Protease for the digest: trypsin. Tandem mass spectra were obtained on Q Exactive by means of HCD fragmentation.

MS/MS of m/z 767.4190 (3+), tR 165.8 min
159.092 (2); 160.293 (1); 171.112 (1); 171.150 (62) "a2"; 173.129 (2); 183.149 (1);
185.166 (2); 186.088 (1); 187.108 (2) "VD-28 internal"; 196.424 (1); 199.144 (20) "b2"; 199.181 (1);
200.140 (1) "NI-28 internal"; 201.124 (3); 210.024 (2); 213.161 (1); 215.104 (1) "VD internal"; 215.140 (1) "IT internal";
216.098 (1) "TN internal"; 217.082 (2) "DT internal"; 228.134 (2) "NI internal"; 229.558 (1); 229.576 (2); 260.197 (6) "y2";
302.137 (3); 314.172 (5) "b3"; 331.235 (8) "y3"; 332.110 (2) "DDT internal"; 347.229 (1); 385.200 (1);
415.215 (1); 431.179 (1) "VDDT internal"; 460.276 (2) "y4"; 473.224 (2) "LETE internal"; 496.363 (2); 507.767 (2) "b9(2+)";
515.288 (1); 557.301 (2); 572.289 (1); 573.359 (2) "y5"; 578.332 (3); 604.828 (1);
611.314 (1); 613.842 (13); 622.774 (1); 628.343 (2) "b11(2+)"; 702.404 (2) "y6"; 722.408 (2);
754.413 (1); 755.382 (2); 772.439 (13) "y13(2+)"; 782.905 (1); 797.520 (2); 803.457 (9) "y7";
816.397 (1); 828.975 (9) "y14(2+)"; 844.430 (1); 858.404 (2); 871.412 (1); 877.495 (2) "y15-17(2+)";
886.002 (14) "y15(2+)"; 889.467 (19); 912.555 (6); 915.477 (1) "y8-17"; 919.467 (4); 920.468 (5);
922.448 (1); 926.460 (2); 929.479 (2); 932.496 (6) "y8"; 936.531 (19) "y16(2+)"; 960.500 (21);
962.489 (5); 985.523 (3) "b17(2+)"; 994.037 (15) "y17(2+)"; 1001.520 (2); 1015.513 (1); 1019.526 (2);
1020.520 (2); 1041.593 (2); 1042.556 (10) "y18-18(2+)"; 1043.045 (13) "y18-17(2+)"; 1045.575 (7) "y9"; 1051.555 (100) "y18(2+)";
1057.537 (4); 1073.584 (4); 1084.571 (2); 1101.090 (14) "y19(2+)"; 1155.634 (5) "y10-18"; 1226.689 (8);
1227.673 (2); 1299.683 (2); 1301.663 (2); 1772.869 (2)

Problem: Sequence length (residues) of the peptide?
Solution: Its length is 20 residues.

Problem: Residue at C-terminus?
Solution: Lysine (K).

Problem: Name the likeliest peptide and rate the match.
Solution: VVDDTNITRLQLETEIEALK (firm, 99%)

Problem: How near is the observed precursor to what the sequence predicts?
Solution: Calculated m/z: 767.4163; error: +3.5 ppm.

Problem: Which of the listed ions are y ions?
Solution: y2, y3, y4, y5, y6, y7, y8, y9, y13, y14, y15, y16, y17, y18 and y19.

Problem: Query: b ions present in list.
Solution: b2, b3, b9, b11 and b17.